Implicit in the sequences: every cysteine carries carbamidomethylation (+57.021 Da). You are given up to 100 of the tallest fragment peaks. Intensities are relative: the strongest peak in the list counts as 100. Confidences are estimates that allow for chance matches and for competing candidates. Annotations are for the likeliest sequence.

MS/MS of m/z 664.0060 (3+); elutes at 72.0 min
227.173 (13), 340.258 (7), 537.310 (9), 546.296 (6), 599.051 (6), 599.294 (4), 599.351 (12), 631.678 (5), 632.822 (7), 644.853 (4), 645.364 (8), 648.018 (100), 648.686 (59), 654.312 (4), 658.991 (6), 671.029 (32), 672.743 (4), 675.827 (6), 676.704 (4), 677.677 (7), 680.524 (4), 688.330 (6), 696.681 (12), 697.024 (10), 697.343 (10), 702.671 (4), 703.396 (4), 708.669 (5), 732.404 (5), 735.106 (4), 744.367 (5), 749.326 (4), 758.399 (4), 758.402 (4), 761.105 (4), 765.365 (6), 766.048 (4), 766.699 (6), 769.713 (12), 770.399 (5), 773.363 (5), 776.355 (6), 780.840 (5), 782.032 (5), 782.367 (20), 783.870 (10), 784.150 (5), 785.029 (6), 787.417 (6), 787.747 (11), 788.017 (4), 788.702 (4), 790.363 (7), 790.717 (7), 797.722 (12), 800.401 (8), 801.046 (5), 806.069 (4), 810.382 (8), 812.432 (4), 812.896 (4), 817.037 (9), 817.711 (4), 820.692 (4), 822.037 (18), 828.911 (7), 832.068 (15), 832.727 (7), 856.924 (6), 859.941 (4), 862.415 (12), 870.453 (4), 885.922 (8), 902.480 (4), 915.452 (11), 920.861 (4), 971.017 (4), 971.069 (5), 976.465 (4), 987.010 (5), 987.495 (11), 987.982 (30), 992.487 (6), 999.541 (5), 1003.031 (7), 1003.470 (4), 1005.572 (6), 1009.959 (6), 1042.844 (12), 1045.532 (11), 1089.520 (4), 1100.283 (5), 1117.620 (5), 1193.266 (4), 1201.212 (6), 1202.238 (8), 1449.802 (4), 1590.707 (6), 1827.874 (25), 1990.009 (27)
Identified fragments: 765.365 y7 | 862.415 y8 | 976.465 y9 | 1089.520 y10 | 1990.009 prec
Rank 1: EVANIFNIINPADGM[+15.9949]TVR - weak, 60%; else something unlisted - weak, 40%
Neutral mass: 1988.996 Da

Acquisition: The sample was obtained from Cuniculiplasma divulgatum. The sample: strain: S5 (JCM 30642T); material: cells; medium: modified DSMZ medium 88. Protein digestion was performed with trypsin.